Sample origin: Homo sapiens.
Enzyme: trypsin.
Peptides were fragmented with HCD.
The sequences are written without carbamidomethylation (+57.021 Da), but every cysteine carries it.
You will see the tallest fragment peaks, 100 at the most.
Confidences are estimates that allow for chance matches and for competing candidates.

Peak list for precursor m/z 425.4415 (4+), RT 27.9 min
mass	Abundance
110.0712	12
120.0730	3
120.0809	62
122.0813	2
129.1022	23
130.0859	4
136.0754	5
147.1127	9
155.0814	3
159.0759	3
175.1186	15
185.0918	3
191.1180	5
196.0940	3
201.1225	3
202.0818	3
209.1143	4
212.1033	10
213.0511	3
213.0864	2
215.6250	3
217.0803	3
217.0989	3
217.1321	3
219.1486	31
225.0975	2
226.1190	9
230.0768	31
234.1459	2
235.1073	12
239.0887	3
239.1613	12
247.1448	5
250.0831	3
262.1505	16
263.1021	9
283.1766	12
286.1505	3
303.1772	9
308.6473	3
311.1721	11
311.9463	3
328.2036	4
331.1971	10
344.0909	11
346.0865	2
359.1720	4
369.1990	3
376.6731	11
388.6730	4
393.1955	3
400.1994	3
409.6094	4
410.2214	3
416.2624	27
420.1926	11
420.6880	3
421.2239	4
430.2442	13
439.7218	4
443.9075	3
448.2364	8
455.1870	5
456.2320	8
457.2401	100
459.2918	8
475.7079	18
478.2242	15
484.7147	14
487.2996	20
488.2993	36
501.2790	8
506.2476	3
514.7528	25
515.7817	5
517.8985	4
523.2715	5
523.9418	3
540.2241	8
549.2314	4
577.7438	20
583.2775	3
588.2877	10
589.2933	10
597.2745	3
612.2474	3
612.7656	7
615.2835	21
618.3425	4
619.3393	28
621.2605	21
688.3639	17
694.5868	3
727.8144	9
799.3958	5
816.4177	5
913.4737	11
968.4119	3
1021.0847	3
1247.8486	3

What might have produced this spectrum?
FPGGVSGEESHHSESR (prob. 99%)

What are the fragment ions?
imm H 110.07
imm F 120.08
y1 175.12
int PGG 212.10
a2 217.13
y2 262.15
int PGGV 311.17
b4 359.17
y6^2+ 376.67
y15^4+ 388.67
y7^2+ 420.19
y8-H2O^2+ 475.71
y4 478.22
y8^2+ 484.71
y15^3+ 517.90
y9-H2O^2+ 540.22
y9^2+ 549.23
y10^2+ 577.74
y5-H2O 597.27
y11-H2O^2+ 612.25
y5 615.28
y11^2+ 621.26
y14^2+ 727.81
y8 968.41